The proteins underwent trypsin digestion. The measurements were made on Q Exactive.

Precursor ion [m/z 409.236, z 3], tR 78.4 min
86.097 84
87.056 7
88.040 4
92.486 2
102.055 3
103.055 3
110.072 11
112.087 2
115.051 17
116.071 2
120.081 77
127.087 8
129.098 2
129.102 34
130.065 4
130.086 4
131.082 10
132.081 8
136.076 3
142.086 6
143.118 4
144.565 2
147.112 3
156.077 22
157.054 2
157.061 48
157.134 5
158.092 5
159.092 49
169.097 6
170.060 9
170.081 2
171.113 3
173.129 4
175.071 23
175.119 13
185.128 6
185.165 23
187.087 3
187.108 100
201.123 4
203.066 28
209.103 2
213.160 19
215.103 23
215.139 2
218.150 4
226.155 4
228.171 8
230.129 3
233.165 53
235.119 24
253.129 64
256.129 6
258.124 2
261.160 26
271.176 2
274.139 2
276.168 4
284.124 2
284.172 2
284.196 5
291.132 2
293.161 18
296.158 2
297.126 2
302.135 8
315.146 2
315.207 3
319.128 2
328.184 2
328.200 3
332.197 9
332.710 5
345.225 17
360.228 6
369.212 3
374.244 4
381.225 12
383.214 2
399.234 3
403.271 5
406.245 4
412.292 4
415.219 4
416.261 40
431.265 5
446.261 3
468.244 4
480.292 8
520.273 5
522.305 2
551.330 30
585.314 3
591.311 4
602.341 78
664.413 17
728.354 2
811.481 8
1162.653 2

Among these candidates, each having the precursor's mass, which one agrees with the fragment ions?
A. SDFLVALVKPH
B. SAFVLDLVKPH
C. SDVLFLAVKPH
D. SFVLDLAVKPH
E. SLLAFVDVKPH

The answer is C. Matching the b and y ions to the spectrum gives 7 for A, 4 for B, 13 for C, 8 for D and 5 for E.

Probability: 99%
Annotation:
immonium L/I	86.097
immonium D	88.040
immonium H	110.072
immonium F	120.081
y1	156.077
a2	175.071
b2	203.066
y2-18	235.119
y2	253.129
a3	274.139
y5^2+	276.168
b3-18	284.124
int. LAV	284.196
b3	302.135
int. DVL	328.184
int. FLA	332.197
y6^2+	332.710
int. VLF	360.228
int. LFL	374.244
y3	381.225
y7^2+	406.245
int. LAVK	412.292
b4	415.219
int. FLAV	431.265
y4	480.292
y5	551.330
y6	664.413
y7	811.481